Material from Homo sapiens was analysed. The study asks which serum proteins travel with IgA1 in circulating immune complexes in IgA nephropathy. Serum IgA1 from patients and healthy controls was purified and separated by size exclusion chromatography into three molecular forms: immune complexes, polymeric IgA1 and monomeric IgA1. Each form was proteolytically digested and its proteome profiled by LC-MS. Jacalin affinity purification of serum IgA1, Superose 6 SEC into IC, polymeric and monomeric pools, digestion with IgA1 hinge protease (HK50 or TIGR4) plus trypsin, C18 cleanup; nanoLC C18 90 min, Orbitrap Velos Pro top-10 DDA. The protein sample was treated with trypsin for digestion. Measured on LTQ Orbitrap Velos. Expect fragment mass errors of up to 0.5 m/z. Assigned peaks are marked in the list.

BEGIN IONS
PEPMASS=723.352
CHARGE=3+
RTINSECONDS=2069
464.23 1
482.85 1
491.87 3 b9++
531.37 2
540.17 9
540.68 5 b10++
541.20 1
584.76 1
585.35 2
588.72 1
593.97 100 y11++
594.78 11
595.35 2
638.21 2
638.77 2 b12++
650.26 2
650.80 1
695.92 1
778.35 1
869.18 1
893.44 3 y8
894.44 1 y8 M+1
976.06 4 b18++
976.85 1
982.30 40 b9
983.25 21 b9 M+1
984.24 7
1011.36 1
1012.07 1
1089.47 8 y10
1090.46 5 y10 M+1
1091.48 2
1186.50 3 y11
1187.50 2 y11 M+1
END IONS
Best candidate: SDAEHCPELPPVDNSIFVAK
Posterior probability: 99%
Modifications: none
Molecular formula: C95H146N24O32S
Backbone bonds with an ion: 4 of 19
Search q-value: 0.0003
Source protein: C4b-binding protein beta chain (C4BPB, P20851)
Position in protein: 18-37
Taxon: Homo sapiens